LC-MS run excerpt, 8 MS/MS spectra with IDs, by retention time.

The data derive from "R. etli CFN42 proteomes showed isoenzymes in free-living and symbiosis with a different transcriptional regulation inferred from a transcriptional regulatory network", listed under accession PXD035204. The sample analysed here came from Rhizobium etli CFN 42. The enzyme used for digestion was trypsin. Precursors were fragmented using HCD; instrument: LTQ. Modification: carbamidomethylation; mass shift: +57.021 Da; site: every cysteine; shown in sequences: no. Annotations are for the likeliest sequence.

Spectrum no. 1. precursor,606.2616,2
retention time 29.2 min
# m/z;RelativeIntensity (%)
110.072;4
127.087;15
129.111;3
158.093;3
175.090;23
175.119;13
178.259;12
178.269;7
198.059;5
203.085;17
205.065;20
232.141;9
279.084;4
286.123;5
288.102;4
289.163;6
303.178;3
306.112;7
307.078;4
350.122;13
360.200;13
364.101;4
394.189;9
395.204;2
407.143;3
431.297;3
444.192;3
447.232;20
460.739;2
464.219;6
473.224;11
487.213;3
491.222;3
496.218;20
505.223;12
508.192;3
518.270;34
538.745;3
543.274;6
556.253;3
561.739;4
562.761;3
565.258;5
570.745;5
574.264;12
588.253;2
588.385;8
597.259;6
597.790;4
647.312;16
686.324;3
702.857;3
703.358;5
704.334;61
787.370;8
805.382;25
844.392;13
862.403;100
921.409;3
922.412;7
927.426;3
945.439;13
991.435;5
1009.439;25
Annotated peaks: y10 862.403; y8 704.334; y6 518.270; y9 805.382; y11 1009.439; a2 175.090; M[+15.9949]G internal 205.065; y11-H2O^2 496.218; y5 447.232; b2 203.085; y7 647.312; y11-CH4SO 945.439; b3 350.122; y1 175.119; y4 360.200; y10-H2O 844.392; parent-CH4SO^2 574.264; y11^2 505.223; y11-CH4SO^2 473.224; y2 232.141; y9-H2O^2 394.189; y9-H2O 787.370; M[+15.9949]GT internal 306.112; parent-H2O^2 597.259; y12^2 570.745; y11-H2O 991.435; b3-CH4SO 286.123; MM[+15.9949] internal 279.084; M[+15.9949]GT-H2O internal 288.102; y12-H2O^2 561.739; b4 407.143; y12-CH4SO^2 538.745; y1-NH3 158.093; b5-CH4SO 444.192; b5 508.192; y3 303.178; y8-H2O 686.324
Putative peptide: AMM[+15.9949]GTGEASGAGR, 99%
Mods: oxidation on M3
Formula: C45H78N16O19S2
Bond coverage: 12 of 12
Stretches of unproven order: none

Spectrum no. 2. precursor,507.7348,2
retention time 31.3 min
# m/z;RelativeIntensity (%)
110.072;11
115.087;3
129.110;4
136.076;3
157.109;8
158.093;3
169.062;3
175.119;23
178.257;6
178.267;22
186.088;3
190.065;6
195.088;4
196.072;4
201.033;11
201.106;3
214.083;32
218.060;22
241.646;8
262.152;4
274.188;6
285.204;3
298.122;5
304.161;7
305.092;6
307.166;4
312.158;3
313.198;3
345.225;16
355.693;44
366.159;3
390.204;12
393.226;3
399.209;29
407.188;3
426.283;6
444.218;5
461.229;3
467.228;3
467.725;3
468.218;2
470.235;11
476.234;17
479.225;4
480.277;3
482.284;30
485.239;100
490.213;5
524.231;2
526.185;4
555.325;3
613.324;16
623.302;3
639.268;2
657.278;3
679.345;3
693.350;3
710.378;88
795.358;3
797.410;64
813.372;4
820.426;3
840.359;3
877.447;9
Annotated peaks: y6 710.378; y7 797.410; y6^2 355.693; y4 482.284; y7^2 399.209; y1 175.119; b2 218.060; y3 345.225; y5 613.324; y7-H2O^2 390.204; imm. H 110.072; y4^2 241.646; y1-H2O 157.109; b3 305.092; a2 190.065; y2 274.188; y5^2 307.166; y8^2 479.225; y6-NH3 693.350; b8 840.359; PMH internal 366.159; y1-NH3 158.093
Putative peptide: GCSPMHAVR, 99%
Mods: only the fixed ones
Formula: C40H67N15O12S2
Bond coverage: 8 of 8
Stretches of unproven order: none

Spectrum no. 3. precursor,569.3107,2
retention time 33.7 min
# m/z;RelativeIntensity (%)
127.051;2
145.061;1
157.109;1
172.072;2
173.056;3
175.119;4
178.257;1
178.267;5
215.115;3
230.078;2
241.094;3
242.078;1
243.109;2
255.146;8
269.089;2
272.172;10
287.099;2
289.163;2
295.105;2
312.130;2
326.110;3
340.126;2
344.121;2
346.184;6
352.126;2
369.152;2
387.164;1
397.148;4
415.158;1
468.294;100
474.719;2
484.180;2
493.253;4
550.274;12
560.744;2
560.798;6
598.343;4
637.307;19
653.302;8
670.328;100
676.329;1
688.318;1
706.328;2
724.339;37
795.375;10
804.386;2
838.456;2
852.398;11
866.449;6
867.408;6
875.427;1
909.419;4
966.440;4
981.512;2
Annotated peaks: y4 468.294; b7 670.328; y2 272.172; b7-NH3 653.302; y2-NH3 255.146; parent-NH3^2 560.798; b9 866.449; y1 175.119; y10 981.512; a9 838.456; y1-H2O 157.109
Putative peptide: RGGVQGDPVPR, 90%
Mods: none
Formula: C47H80N18O15
Bond coverage: 4 of 10
Stretches of unproven order: G2-D7, P8-V9
Likely interfering peptide: GDGGGASSGFGGGR (2+, m/z 569.75): b2 173.056; b3 230.078; b4 287.099; y3 289.163; b5 344.121; y4 346.184; b6 415.158; y5 493.253; y6 550.274; y7 637.307; y8 724.339; y9 795.375; y10 852.398; y11 909.419; y12 966.440

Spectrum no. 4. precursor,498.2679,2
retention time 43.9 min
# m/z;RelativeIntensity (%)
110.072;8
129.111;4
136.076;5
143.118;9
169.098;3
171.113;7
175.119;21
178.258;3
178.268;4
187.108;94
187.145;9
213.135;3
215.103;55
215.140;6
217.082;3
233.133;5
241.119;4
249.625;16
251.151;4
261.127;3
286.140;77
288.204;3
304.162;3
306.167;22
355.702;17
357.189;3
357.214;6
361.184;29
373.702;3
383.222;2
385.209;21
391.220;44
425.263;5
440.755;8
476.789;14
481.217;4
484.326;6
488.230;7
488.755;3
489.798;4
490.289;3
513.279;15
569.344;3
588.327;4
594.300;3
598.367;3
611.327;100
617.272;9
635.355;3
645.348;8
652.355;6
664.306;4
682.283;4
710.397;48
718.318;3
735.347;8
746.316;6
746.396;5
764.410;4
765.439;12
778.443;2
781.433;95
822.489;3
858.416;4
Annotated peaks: y5 611.327; y7 781.433; a2 187.108; b3 286.140; b2 215.103; y6 710.397; y7^2 391.220; y3 361.184; y5^2 306.167; y1 175.119; b4 385.209; y6^2 355.702; y4^2 249.625; VA-CO internal 143.118; imm. H 110.072; y8^2 440.755; VA internal 171.113; a4 357.214; y4-NH3 481.217; y7-NH3 764.410; LH internal 251.151; y5-NH3 594.300; y2 304.162; b6 635.355
Putative peptide: DVAVLHGER, 99%
Mods: none
Formula: C42H70N14O14
Bond coverage: 8 of 8
Stretches of unproven order: none

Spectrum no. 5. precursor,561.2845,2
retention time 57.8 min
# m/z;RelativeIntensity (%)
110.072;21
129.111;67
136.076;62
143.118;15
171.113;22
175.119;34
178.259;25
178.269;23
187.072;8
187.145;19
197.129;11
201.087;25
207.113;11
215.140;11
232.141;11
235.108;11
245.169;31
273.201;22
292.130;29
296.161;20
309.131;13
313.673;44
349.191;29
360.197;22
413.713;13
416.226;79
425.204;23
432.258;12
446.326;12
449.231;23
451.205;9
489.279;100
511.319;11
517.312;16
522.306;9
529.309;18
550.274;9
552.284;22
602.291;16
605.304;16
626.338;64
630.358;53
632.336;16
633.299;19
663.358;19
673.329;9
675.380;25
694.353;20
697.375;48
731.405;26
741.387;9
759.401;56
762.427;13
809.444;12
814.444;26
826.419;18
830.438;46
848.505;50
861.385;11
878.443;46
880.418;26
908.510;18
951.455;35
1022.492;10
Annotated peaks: imm. Y 136.076; y9 951.455; y1 175.119; y8 880.418; parent-H2O^2 552.284; b2 171.113; y6 694.353; a2 143.118; y10 1022.492; y4 522.306
Putative peptide: VAAGEGDIAYR, 95%
Mods: none
Formula: C48H76N14O17
Bond coverage: 6 of 10
Stretches of unproven order: G4-E5, G6-D7, I8-Y10
Likely interfering peptide: GAYAETIPSGR (2+, m/z 561.28): y2 232.141; b3 292.130; y4 416.226; y5 529.309; y6 630.358; y7 759.401; y8 830.438

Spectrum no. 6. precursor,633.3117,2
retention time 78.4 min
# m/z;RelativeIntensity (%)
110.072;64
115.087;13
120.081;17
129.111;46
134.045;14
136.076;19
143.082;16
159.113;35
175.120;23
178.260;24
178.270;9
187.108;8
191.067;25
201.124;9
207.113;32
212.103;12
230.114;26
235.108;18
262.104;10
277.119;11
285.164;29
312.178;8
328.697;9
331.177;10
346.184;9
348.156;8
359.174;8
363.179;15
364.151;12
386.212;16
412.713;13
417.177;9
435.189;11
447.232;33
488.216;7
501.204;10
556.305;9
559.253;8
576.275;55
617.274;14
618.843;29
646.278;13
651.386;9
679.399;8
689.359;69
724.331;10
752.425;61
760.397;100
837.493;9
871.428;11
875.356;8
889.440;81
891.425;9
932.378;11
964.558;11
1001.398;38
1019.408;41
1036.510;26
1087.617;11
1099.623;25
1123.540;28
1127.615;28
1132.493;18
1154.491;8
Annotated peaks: y7 760.397; y8 889.440; y6 689.359; y5 576.275; y4 447.232; y10 1123.540; y9 1036.510; b3 230.114; y1 175.120; imm. F 120.081; b2 143.082; a2 115.087; b3-H2O 212.103; SFE internal 364.151; y8-H2O 871.428; ASFE internal 435.189; y3 346.184; b4-H2O 359.174; FEA internal 348.156; b6-H2O 559.253; b5-H2O 488.216
Putative peptide: AASFEALETNGR, 99%
Mods: none
Formula: C53H84N16O20
Bond coverage: 9 of 11
Stretches of unproven order: N10-G11

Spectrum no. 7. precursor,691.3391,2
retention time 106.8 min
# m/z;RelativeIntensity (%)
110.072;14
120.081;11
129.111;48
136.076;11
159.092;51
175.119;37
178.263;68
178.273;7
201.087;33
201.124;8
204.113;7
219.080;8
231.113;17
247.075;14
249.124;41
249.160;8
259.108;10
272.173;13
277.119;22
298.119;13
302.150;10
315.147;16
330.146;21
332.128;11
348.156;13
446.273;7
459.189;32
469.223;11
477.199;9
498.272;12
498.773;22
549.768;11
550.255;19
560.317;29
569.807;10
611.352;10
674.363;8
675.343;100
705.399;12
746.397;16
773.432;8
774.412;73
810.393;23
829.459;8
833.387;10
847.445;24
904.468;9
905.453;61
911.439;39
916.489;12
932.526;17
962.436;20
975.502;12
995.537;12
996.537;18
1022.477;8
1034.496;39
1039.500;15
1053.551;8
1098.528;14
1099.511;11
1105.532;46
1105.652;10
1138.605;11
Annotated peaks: imm. W 159.092; y8 911.439; y1 175.119; y8-CH4SO 847.445; y7 810.393; y7-CH4SO 746.397; y9 1039.500; y9-CH4SO 975.502; y3 469.223; imm. F 120.081; y9-NH3 1022.477
Putative peptide: GVWQTGNAVFM[+15.9949]R, 90%
Mods: oxidation on M11
Formula: C61H92N18O17S
Bond coverage: 5 of 11
Stretches of unproven order: G1-W3, G6-V9, F10-M11
Likely interfering peptide: EFAEMVNNSALR (2+, m/z 690.83): b2 277.119; b3 348.156; y4 446.273; b4 477.199; y5 560.317; y6 674.363; y7 773.432; y8 904.468

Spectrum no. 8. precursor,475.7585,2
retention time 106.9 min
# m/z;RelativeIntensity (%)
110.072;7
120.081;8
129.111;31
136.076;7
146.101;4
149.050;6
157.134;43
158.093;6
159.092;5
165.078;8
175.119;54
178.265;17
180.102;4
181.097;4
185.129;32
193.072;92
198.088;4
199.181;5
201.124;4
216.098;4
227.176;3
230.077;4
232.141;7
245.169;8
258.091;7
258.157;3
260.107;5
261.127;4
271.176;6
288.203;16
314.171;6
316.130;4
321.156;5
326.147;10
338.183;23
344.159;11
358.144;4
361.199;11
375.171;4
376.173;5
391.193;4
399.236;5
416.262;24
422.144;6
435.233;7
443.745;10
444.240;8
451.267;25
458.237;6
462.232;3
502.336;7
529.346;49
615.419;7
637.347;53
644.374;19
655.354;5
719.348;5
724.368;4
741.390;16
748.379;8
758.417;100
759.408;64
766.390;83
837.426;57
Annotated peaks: y5 766.390; y6 837.426; y1 175.119; y4 637.347; a2 157.134; b2 185.129; y3 451.267; y2 338.183; y5-H2O 748.379; imm. Y 136.076; b3 314.171; y1-NH3 158.093; y2-NH3 321.156; imm. W 159.092
Putative peptide: LAEWLYR, 99%
Mods: none
Formula: C46H67N11O11
Bond coverage: 6 of 6
Stretches of unproven order: none